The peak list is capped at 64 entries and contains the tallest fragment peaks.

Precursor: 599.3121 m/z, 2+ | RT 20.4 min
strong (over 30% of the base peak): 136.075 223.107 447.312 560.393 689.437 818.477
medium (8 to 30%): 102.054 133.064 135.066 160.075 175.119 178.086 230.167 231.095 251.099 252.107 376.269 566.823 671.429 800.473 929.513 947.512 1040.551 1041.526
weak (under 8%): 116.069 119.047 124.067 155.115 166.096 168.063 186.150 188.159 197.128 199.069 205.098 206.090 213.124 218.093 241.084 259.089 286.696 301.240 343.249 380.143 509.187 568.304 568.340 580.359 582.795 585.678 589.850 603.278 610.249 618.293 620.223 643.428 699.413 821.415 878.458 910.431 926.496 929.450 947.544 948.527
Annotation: immonium E = 102.054 | immonium Y = 136.075 | a2 = 223.107 | intact tag = 230.167 | internal-EE-28 = 231.095 | b2 = 251.099 | internal-EE = 259.089 | y1 = 376.269 | b3 = 380.143 | y2 = 447.312 | b4 = 509.187 | y3 = 560.393 | b5-18 = 620.223 | y4-18 = 671.429 | y4 = 689.437 | y5-18 = 800.473 | y5 = 818.477 | y6-18 = 929.513 | y6 = 947.512
Rank 1: SYEEELAK[+229.1629]
Reliability: almost certain, 99%
Molecular formula: C50[13C]4H85N10[15N]O19
Monoisotopic mass: 1196.6128 Da
Error: -2.6 ppm
Share of listed intensity explained: 65%
Neutral mass: 1196.610 Da
Order taken from the database: S1-Y2

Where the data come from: The study profiles the proteins of extracellular vesicles isolated from the culture medium of the microalga Haematococcus pluvialis at three growth stages (green vegetative motile, green nonmotile, red nonmotile cyst), grown under high light and sodium acetate stress. Two biological replicates per stage were TMT-labelled, pooled, and fractionated by HPLC before LC-MS/MS. Experimental condition: organism: Haematococcus pluvialis; material: extracellular vesicles from culture medium; treatment: high light (350 µmol/m2/s) and sodium acetate (45 mM) stress; extract: exosome protein extraction kit, tryptic peptides; method: TMT labelling, HPLC fractionation, LC-MS/MS. The protein sample was treated with trypsin for digestion.